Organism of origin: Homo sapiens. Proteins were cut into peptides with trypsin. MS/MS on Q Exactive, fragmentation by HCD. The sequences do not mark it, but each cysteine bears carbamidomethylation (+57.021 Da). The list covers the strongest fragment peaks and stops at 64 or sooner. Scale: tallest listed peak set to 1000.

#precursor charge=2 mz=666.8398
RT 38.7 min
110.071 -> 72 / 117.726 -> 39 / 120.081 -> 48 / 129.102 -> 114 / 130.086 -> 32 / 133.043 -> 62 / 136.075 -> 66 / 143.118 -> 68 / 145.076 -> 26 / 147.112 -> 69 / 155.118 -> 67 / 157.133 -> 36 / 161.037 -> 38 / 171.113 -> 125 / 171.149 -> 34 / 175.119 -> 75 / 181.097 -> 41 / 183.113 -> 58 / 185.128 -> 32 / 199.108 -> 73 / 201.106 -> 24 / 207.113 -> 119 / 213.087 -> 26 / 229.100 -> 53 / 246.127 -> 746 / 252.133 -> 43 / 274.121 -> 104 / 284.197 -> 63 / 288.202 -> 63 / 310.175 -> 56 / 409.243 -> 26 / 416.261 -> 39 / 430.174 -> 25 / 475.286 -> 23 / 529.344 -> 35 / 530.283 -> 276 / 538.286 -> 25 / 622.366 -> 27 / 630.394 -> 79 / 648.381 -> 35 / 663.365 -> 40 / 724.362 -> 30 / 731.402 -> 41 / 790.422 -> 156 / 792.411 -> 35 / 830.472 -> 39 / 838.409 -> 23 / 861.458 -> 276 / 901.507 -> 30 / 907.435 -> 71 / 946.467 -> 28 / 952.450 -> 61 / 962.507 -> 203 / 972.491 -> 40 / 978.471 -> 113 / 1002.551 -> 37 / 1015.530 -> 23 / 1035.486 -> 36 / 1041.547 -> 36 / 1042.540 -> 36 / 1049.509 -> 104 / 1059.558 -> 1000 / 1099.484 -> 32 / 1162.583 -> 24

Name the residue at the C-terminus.
That is arginine (R).

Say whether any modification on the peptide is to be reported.
The answer is no.

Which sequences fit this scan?
CLPTACTIQLR
Confidence: confident, 99%
Other candidates: none close

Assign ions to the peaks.
175.119 y1 | 288.202 y2 | 416.261 y3 | 529.344 y4 | 630.394 y5 | 790.422 y6 | 861.458 y7 | 962.507 y8 | 1059.558 y9 | 530.283 y9 2+ | 274.121 b2 | 1041.547 y9-H2O | 1042.540 y9-NH3 | 133.043 a1 | 246.127 a2 | 171.113 internal PT-CO | 181.097 internal PT-H2O | 199.108 internal PT | 430.174 internal PTAC

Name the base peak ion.
The ion y9 gives the peak at m/z 1059.558; it corresponds to the last 9 residues (PTACTIQLR), charge 1+.

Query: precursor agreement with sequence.
Using the theoretical m/z of 666.8418, one obtains an error of -2.9 ppm.